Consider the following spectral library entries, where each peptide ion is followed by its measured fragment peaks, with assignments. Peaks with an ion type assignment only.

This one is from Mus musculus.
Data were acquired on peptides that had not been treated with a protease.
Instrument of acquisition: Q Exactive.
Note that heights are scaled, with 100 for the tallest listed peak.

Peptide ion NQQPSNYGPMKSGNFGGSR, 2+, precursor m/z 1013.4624
175.119 3.6 "y1"
226.082 6.3 "b2-NH3"
243.108 17.4 "b2"
262.150 16.3 "y2"
299.135 2.1 "int PSN"
354.141 2.9 "b3-NH3"
371.166 11.7 "b3"
376.194 3.7 "y4"
462.201 1.8 "int PSNY"
523.263 4.2 "y5"
637.300 1.7 "y6"
694.324 5.7 "y7"
736.330 1.8 "y14 2+"
779.857 1.8 "y15 2+"
781.359 16.9 "y8"
815.324 2.3 "b7-NH3"
832.358 2.9 "b7"
909.448 4.9 "y9"
947.920 2.2 "y18-NH3 2+"
1004.459 2.5 "parent-H2O 2+"
1137.548 7.4 "y11"
1194.568 26.8 "y12"
1357.626 12.0 "y13"
1471.667 2.2 "y14"
1558.716 2.2 "y15"
1637.735 5.4 "y16-H2O"
1638.733 10.2 "y16-NH3"
1655.759 100.0 "y16"
1765.790 14.9 "y17-H2O"
1783.801 6.2 "y17"
1911.862 2.1 "y18"
Probability correct: 0.99